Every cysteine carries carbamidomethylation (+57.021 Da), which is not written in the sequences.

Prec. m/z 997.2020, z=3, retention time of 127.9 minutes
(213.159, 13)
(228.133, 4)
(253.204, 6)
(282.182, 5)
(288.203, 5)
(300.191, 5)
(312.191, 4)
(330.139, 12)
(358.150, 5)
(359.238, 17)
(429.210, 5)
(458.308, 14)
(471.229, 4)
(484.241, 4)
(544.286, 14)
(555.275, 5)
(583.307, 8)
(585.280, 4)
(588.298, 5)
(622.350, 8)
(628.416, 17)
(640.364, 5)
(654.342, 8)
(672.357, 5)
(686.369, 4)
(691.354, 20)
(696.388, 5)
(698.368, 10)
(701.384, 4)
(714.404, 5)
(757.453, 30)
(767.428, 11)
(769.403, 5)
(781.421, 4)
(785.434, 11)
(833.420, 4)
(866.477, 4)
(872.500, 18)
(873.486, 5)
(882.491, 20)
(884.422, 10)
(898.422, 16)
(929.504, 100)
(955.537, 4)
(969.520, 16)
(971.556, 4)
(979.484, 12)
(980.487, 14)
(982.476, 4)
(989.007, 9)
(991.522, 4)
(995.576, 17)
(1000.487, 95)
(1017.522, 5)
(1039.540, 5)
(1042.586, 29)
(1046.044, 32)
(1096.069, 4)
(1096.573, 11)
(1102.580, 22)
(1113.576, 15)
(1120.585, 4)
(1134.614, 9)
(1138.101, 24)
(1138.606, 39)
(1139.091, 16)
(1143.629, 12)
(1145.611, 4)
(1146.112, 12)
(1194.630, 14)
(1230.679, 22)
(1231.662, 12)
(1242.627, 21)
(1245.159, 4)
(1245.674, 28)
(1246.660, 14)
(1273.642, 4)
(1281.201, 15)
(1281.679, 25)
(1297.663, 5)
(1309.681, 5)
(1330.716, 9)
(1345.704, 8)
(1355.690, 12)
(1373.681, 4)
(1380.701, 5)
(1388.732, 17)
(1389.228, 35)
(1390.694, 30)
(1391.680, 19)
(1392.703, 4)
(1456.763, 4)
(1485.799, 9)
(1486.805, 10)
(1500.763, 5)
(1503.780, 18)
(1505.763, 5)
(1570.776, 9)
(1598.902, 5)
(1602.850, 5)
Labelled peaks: 213.159 = b2 | 282.182 = b3-18 | 288.203 = y2 | 300.191 = b3 | 359.238 = y3 | 458.308 = y4 | 583.307 = b6-18 | 628.416 = y6 | 696.388 = b7-18 | 714.404 = b7 | 757.453 = y7 | 767.428 = b8-18 | 785.434 = b8 | 929.504 = y9 | 955.537 = b10 | 1017.522 = y19^2+ | 1042.586 = y10 | 1046.044 = y20^2+ | 1102.580 = y21^2+ | 1138.101 = y22^2+ | 1138.606 = y22^2+ isotope | 1143.629 = b12 | 1194.630 = y23^2+ | 1230.679 = y12 | 1245.159 = y24^2+ | 1309.681 = y25^2+ | 1373.681 = y13-17 | 1388.732 = y27^2+ | 1389.228 = y27^2+ isotope | 1390.694 = y13 | 1485.799 = b15 | 1486.805 = b15 isotope | 1503.780 = y14 | 1598.902 = b16 | 1602.850 = y15
Leading candidate: IVSAETLALGTSDKVLCSTLGDEGLVALR picked at isotope +1 (0.90)
Modifications: only the fixed ones
Molecular formula: C128H222N34O45S
Monoisotopic mass: 2987.5849 Da
Matched intensity: 46%
Precursor neutral mass: 2988.584 Da (M+1 peak)
Order not shown by the fragments: I1-V2, T11-S12, D13-K14, S18-T19, G21-D22, G24-L25, L28-R29
Another precursor seems to contribute: LPTLNTIEIPPDFPNWK/2 at m/z 998.03, with 312.191 = b3 | 544.286 = y4 | 640.364 = b6 | 691.354 = y5 | 882.491 = b8 | 995.576 = b9 | 1000.487 = y8 | 1113.576 = y9 | 1355.690 = y11

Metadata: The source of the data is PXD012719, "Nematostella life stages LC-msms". The specimen is from Nematostella vectensis. The protease used was trypsin. The instrument was Q Exactive, and the fragmentation method was HCD.